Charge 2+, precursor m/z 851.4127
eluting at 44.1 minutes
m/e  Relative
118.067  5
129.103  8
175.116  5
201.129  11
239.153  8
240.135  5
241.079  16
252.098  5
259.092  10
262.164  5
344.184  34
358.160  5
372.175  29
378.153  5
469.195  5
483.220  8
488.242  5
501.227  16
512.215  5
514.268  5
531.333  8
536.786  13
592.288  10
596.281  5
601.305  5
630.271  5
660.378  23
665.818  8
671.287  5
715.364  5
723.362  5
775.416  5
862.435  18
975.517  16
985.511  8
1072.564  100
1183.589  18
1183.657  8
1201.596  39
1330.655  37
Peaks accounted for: {"175.116": "y1+ +R", "531.333": "y4+ +EKV", "660.378": "y5+ +E", "862.435": "y7+ +SD", "975.517": "y8+ +L", "1072.564": "y9+ +P", "536.786": "y9++", "1201.596": "y10+ +E", "601.305": "y10++", "1330.655": "y11+ +E", "665.818": "y11++", "259.092": "b2+ +(ac)-TD", "372.175": "b3+ +I", "501.227": "b4+ +E", "630.271": "b5+ +E", "1183.589": "y10-H2O+", "241.079": "b2-H2O+", "344.184": "a3+", "358.160": "internal DIE", "671.287": "internal PLSDEE"}
Call: (ac)-TDIEEPLSDEEKVR - confident
Modified residues: acetylation on the N-terminus
Monoisotopic mass: 1700.8105 Da
Error: +0.2 ppm
Explained intensity: 76%
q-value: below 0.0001
Protein's organism: Cyprinus carpio
Stretches of unproven order: T1-D2, S8-D9, E11-V13

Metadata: Species of origin: Cyprinus carpio. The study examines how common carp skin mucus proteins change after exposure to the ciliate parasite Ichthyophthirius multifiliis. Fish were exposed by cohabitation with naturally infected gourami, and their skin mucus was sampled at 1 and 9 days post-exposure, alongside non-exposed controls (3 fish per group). Experimental condition: material: skin mucus; treatment: Ichthyophthirius multifiliis exposure by cohabitation; time: 9 days post-exposure; group: exposed 9 days. enzyme=trypsin. Instrument used: TripleTOF 5600.